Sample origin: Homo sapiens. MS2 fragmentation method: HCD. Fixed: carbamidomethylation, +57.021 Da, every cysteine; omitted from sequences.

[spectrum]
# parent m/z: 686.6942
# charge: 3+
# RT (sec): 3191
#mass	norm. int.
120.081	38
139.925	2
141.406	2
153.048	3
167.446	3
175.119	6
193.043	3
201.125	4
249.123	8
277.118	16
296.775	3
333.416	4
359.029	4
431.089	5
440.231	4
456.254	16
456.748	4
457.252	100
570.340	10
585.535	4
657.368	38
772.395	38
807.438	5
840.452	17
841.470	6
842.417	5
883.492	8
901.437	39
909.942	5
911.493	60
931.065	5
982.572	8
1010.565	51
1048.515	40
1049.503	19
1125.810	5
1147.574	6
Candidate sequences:
1. DLRPSLSAAVFEDSLPGQR (0.99)
Mods: none
Molecular formula: C89H144N26O30
Monoisotopic mass: 2057.0542 Da
Precursor error: +3.2 ppm
Bond coverage: 9 of 18
Organism: Homo sapiens
Observed mass: 2057.061 Da
Order not fixed by the main ion series: D1-A8, P16-Q18
Peak labels: 120.081 immonium F; 175.119 y1; 201.125 a2; 249.123 int. FE-CO; 277.118 int. FE; 456.254 b9^2; 457.252 y4; 570.340 y5; 657.368 y6; 772.395 y7; 840.452 b8; 901.437 y8; 911.493 b9; 982.572 a10; 1010.565 b10; 1048.515 y9; 1147.574 y10